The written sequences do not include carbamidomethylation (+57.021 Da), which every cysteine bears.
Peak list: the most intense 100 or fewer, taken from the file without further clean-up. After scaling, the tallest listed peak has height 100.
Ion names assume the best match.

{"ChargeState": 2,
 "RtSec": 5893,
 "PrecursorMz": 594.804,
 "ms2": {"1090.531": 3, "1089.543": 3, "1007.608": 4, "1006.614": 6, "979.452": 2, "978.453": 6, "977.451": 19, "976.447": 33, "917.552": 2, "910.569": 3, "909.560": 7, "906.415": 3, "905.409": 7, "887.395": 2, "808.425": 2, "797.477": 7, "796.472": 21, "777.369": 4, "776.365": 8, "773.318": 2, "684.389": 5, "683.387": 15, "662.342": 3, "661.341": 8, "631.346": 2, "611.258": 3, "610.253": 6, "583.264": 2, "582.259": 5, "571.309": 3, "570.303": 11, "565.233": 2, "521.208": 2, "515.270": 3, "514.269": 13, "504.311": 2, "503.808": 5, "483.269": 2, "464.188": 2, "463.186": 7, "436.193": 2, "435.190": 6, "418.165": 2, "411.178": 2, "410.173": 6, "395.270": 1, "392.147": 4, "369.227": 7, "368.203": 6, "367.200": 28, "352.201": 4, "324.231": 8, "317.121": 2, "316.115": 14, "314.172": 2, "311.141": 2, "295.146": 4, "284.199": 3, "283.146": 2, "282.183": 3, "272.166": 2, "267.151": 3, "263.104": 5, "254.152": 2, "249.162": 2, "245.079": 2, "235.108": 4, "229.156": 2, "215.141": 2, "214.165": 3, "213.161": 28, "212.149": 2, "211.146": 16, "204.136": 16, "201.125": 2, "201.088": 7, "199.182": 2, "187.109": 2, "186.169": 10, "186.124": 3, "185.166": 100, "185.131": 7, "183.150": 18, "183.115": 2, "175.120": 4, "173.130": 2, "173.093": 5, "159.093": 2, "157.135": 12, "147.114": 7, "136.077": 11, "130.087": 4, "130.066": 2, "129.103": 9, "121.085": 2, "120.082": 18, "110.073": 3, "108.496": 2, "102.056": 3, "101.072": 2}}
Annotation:
m/z 147.114: y1 +K
m/z 204.136: y2 +G
m/z 367.200: y3 +Y
m/z 514.269: y4 +F
m/z 661.341: y5 +F
m/z 776.365: y6 +D
m/z 905.409: y7 +E
m/z 976.447: y8 +A
m/z 213.161: b2 +VI
m/z 284.199: b3 +A
m/z 129.103: y1-H2O
m/z 130.087: y1-NH3
m/z 186.124: y2-H2O
m/z 187.109: y2-NH3
m/z 887.395: y7-H2O
m/z 185.166: a2
m/z 157.135: int IA-CO
m/z 173.093: int AE-CO
m/z 185.131: int IA
m/z 201.088: int AE
m/z 235.108: int DF-CO
m/z 245.079: int ED
m/z 263.104: int DF
m/z 267.151: int FF-CO
m/z 283.146: int FY-CO
m/z 295.146: int FF
m/z 311.141: int FY
m/z 314.172: int IAE
m/z 316.115: int AED
m/z 392.147: int EDF
m/z 410.173: int DFF
m/z 463.186: int AEDF
m/z 102.056: immonium E
m/z 120.082: immonium F
m/z 136.077: immonium Y
m/z 121.085: immonium F 13C
m/z 186.169: a2 13C
m/z 214.165: b2 13C
m/z 317.121: int AED 13C
m/z 368.203: y3 13C
m/z 411.178: int DFF 13C
m/z 464.188: int AEDF 13C
m/z 515.270: y4 13C
m/z 662.342: y5 13C
m/z 777.369: y6 13C
m/z 906.415: y7 13C
m/z 977.451: y8 13C
m/z 978.453: y8 13C2
m/z 979.452: y8 13C3
Rank 1: VIAEDFFYGK (confidence 99%)
Modified residues: none; Formula: C58H81N11O16; Intensity explained: 67%; Bond coverage: 8 of 9; Source protein: Uncharacterized protein (CAALFM_C104600CA, A0A1D8PDC7); Location: 205-214; Measured neutral mass: 1187.593 Da; Order not fixed by the main ion series: V1-I2

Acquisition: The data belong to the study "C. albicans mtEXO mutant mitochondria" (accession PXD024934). Source organism: Candida albicans. Sample conditions: material: isolated mitochondria; extract: FASP trypsin digest. The digestion used trypsin. Precursors were fragmented using HCD; instrument: LTQ Orbitrap Elite.